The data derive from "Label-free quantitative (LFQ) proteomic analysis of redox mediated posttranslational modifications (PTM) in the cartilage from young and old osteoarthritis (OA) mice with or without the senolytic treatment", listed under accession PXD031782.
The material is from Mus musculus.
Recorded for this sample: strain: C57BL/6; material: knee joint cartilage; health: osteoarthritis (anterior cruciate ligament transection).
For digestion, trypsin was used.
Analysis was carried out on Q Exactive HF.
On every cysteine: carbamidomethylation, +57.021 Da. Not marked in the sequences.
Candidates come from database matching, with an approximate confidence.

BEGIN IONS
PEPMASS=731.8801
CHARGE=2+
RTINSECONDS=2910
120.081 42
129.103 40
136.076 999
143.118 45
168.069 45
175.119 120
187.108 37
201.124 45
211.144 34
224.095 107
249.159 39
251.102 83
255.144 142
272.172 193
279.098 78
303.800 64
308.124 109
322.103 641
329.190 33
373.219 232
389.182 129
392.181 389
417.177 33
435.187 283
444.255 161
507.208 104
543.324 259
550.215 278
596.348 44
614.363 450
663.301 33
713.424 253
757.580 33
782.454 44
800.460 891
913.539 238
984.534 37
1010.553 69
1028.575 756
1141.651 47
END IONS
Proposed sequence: (carb)-DYIDISVAVATPR [0.85]
Modifications: carbamylation on the N-terminus; Molecular formula: C64H103N17O22; Error: -0.5 ppm; Explained intensity: 87%; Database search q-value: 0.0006; Protein: Dihydrolipoyllysine-residue succinyltransferase component of 2-oxoglutarate dehydrogenase complex, mitochondrial (Dlst, Q9D2G2); Location: 314-326; Organism: Mus musculus; Stretches of unproven order: D1-Y2
Labelled peaks: 175.119 [y1], 272.172 [y2], 373.219 [y3], 444.255 [y4], 543.324 [y5], 614.363 [y6], 713.424 [y7], 800.460 [y8], 913.539 [y9], 1028.575 [y10], 1141.651 [y11], 322.103 [b2], 435.187 [b3], 550.215 [b4], 663.301 [b5], 255.144 [y2-NH3], 596.348 [y6-H2O], 782.454 [y8-H2O], 1010.553 [y10-H2O], 417.177 [b3-H2O], 187.108 [internal SV], 201.124 [internal IS], 392.181 [internal YID], 136.076 [imm(Y)]